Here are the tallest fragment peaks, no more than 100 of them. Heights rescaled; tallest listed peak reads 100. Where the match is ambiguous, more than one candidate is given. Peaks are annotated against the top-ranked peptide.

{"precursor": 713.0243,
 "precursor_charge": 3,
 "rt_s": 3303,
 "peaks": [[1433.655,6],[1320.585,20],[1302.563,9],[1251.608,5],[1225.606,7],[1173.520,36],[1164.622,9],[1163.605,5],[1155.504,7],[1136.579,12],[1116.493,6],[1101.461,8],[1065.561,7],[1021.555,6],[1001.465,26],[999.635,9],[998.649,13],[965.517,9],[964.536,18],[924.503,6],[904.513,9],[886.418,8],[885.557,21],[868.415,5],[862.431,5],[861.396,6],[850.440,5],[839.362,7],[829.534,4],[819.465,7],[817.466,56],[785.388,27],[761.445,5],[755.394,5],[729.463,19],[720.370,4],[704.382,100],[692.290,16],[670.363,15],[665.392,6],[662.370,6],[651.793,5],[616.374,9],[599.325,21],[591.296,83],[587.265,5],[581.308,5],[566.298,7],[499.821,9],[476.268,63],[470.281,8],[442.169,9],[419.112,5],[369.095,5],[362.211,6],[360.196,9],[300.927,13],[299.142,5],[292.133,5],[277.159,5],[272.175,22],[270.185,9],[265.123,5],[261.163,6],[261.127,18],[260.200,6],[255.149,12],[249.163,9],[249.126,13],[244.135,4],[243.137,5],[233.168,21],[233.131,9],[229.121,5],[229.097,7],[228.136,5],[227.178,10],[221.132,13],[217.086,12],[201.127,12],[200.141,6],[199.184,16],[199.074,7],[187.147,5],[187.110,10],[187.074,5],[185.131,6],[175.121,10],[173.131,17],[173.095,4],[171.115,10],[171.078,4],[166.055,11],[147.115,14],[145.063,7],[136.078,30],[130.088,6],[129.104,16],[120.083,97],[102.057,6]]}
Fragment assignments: 102.057 a1, 120.083 imm(F), 175.121 y1, 185.131 int(LA), 187.074 int(AD), 199.074 int(DT-H2O), 199.184 int(LL-CO), 201.127 int(LD-CO), 217.086 int(DT), 227.178 int(LL), 229.121 int(LD), 233.168 int(FL-CO), 255.149 y2-NH3, 261.163 int(FL), 272.175 y2, 470.281 b4, 476.268 y4, 581.308 b5-H2O, 587.265 b11²⁺, 591.296 y5, 599.325 b5, 651.793 b12-H2O²⁺, 670.363 b6, 704.382 y6, 785.388 b7, 817.466 y7, 861.396 y16-NH3²⁺, 868.415 b8-H2O, 964.536 y8, 1001.465 b9, 1021.555 y9, 1116.493 b10, 1136.579 y10, 1155.504 b11-H2O, 1173.520 b11, 1251.608 y11, 1302.563 b12-H2O, 1320.585 b12, 1433.655 b13
Matches: {"ERLAEADTDN[+0.9840]GFLLDGFPR": "99%"}
Explained intensity: 60% | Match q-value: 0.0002 | Species: Carnobacterium maltaromaticum

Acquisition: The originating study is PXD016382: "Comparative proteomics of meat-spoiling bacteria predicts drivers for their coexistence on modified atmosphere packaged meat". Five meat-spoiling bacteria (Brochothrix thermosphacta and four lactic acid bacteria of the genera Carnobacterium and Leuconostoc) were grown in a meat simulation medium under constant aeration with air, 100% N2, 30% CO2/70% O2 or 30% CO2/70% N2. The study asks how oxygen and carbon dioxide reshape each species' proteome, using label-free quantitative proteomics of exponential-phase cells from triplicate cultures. Conditions of this sample: material: bacterial cells; medium: meat simulation medium; time: exponential growth phase. For digestion, trypsin was used. MS2 spectra: HCD, acquired on Q Exactive HF-X.